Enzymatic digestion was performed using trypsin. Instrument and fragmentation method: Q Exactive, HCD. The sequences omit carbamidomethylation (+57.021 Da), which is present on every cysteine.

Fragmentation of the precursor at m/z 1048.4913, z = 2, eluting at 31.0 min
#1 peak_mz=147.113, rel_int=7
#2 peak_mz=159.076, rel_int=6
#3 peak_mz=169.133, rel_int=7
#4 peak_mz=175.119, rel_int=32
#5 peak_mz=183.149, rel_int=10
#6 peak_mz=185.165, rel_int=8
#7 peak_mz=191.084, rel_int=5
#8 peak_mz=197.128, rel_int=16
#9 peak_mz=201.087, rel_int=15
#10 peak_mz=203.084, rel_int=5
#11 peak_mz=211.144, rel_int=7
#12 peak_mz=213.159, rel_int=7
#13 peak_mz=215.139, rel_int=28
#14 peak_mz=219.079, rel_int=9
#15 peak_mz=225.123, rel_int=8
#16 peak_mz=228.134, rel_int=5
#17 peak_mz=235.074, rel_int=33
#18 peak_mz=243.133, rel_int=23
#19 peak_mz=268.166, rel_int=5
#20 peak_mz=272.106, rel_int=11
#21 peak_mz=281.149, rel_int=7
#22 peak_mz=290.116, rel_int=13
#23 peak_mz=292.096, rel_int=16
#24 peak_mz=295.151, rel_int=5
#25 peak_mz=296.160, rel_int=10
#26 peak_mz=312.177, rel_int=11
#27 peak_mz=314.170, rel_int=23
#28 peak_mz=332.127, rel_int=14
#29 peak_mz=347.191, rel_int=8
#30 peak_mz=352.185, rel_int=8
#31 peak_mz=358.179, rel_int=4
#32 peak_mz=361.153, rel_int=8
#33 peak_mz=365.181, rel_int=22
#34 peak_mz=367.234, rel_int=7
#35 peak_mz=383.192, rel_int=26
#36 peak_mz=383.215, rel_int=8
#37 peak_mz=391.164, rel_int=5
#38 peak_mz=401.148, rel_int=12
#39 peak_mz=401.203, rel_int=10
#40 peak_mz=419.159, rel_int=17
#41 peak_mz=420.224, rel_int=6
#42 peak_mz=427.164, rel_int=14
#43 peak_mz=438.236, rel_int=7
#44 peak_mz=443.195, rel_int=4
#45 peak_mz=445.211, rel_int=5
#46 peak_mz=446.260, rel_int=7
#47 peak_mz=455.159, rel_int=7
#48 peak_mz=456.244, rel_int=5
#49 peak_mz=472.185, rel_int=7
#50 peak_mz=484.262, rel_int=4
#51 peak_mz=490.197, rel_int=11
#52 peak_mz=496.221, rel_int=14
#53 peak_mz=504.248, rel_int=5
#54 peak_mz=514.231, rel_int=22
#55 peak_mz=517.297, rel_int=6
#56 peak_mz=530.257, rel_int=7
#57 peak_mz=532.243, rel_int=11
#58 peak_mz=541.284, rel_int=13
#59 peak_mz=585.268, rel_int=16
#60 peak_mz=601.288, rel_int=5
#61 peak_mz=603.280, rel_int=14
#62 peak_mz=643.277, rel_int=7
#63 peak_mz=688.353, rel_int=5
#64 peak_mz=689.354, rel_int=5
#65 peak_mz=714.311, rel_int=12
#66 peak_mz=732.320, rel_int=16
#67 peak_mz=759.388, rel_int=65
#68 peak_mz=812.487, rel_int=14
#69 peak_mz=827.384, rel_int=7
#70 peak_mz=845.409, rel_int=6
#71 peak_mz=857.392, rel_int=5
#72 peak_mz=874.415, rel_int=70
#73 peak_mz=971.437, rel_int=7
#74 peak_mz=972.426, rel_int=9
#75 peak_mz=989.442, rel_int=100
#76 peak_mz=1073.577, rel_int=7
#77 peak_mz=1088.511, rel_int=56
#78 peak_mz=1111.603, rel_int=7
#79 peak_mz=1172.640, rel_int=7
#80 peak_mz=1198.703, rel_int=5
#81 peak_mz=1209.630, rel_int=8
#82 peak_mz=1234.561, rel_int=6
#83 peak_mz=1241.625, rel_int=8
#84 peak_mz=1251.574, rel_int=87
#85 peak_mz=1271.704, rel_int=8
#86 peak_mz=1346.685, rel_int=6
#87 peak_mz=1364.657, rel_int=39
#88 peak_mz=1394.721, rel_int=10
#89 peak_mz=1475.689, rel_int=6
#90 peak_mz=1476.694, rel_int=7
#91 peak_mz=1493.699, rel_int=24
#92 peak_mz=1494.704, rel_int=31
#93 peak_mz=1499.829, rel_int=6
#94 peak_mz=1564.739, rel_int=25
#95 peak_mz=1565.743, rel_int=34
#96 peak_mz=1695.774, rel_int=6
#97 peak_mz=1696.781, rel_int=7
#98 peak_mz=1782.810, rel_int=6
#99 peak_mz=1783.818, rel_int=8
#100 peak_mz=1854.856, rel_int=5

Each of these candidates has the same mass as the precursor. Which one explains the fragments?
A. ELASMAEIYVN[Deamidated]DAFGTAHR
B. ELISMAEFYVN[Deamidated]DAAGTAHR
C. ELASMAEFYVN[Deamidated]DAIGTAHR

Answer: A
Matched b and y ion counts: 23 for A, 7 for B and 16 for C.

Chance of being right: 0.99
Assigned peaks: {"989.44": "y9", "1251.57": "y11", "874.42": "y8", "759.39": "y7", "1088.51": "y10", "1364.66": "y12", "1565.74": "y14 M+1", "175.12": "y1", "1494.70": "y13 M+1", "215.14": "a2", "383.19": "b4-H2O", "1564.74": "y14", "1493.70": "y13", "314.17": "b3", "243.13": "b2", "514.23": "b5-H2O", "419.16": "int SMAE", "585.27": "b6-H2O", "732.32": "b7", "201.09": "int AE", "332.13": "int MAE", "603.28": "b6", "290.12": "int ASM", "541.28": "y5", "714.31": "b7-H2O", "272.11": "int ASM-H2O", "312.18": "y2", "532.24": "b5", "296.16": "b3-H2O", "401.20": "b4", "219.08": "int SM", "361.15": "int ASMA", "1783.82": "y16 M+1", "383.22": "y3", "225.12": "b2-H2O", "1696.78": "y15 M+1", "1476.69": "y13-H2O M+1", "971.44": "y9-H2O", "1782.81": "y16", "845.41": "b8", "1695.77": "y15", "1475.69": "y13-H2O", "159.08": "int AS", "203.08": "int MA", "191.08": "int SM-CO", "504.25": "a5", "688.35": "y6", "445.21": "int MAEI", "295.15": "y2-NH3", "857.39": "y8-NH3", "484.26": "y4"}